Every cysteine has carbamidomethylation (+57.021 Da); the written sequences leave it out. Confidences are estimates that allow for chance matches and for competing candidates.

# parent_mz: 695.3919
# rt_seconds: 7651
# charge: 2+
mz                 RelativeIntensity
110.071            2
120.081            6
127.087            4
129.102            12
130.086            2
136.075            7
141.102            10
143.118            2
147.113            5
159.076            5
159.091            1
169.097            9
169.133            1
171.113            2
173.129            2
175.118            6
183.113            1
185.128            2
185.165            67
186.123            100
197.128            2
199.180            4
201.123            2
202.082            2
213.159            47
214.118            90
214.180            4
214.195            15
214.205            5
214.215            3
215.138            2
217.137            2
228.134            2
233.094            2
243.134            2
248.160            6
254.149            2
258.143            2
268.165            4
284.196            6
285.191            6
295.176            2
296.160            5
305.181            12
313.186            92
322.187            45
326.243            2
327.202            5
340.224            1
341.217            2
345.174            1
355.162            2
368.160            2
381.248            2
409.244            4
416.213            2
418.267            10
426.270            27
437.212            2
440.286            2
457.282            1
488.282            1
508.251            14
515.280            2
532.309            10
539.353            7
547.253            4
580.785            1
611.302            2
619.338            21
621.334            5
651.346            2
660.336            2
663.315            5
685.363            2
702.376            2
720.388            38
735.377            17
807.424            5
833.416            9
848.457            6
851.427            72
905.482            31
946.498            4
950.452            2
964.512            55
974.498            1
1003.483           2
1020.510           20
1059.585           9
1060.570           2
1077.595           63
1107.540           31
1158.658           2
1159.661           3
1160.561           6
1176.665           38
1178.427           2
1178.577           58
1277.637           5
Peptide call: NVVLIMTSNLGTK (prob. 0.99)
Mods: none
Calculated monoisotopic mass: 1388.7697 Da
Precursor error: -0.4 ppm
Marked peaks:
- 129.102: y1-H2O
- 130.086: y1-NH3
- 143.118: int LG-CO
- 147.113: y1
- 159.076: int GT
- 171.113: int LG
- 185.165: int VL-CO
- 186.123: a2
- 202.082: int SN
- 213.159: int VL
- 214.118: b2
- 228.134: int NL
- 233.094: int MT
- 248.160: y2
- 285.191: a3
- 295.176: b3-H2O
- 296.160: b3-NH3
- 305.181: y3
- 313.186: b3
- 326.243: int VLI
- 409.244: b4-NH3
- 416.213: int TSNL
- 418.267: y4
- 426.270: b4
- 457.282: int VLIM
- 515.280: y5-NH3
- 532.309: y5
- 539.353: b5
- 619.338: y6
- 702.376: y7-H2O
- 720.388: y7
- 833.416: y8-H2O
- 851.427: y8
- 946.498: y9-H2O
- 964.512: y9
- 1059.585: y10-H2O
- 1060.570: y10-NH3
- 1077.595: y10
- 1158.658: y11-H2O
- 1159.661: y11-H2O isotope
- 1176.665: y11

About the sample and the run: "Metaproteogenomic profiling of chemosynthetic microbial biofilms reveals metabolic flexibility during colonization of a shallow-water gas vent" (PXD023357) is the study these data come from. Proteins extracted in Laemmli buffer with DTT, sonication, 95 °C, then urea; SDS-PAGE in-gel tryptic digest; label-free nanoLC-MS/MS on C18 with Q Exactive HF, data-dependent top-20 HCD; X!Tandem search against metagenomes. Experimental condition: organism: microbial mat metagenome (Epsilon- and Gammaproteobacteria); material: filamentous microbial biofilm; setting: shallow-water marine gas vent, about 3 m depth; extract: total protein, Laemmli buffer and urea, in-gel trypsin digest; method: label-free nanoLC-MS/MS, C18, Q Exactive HF, data-dependent acquisition. The proteins underwent trypsin digestion.